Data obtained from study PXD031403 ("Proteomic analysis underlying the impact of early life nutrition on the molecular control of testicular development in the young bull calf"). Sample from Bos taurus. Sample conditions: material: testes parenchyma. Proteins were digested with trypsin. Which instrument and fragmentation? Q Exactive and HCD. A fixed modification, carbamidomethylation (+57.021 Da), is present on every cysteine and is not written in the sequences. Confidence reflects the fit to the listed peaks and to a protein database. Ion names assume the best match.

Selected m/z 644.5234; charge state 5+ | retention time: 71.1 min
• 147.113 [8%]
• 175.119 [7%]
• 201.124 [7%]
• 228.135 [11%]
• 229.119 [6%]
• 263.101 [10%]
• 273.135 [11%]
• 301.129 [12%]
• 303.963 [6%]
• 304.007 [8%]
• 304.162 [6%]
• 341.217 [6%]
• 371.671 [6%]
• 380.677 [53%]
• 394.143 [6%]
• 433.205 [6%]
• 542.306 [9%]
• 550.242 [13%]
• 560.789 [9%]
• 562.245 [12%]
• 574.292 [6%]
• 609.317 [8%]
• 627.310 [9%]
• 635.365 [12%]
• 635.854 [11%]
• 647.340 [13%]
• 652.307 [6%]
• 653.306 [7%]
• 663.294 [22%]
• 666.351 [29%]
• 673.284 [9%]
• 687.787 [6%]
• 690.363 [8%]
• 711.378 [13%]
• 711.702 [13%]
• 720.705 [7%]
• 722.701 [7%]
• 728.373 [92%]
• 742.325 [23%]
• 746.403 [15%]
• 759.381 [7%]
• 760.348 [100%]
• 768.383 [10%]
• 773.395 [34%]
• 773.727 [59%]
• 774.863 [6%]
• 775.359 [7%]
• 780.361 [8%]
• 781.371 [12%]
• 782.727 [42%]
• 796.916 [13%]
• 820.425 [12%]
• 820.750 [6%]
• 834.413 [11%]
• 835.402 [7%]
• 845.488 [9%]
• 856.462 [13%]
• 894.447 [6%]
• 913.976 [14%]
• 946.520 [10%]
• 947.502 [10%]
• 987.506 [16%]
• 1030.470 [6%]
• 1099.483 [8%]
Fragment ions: 175.119: y1, 201.124: int EV-CO, 229.119: int EV, 263.101: int DF, 304.162: y2, 371.671: y6-H2O^2, 380.677: y6^2, 433.205: y3, 562.245: y4, 647.340: b17^3, 663.294: y5, 666.351: b18^3, 728.373: b20^3, 760.348: y6, 773.395: y20^3, 773.727: y20^3 isotope, 782.727: b21^3, 796.916: b14^2, 820.425: b22^3, 913.976: b16^2, 1030.470: b9
First choice: ADFREPNAEVPRPIPHIGADYIPTEEER, 99%
Matched intensity: 58% | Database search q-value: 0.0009 | Measured neutral mass: 3217.581 Da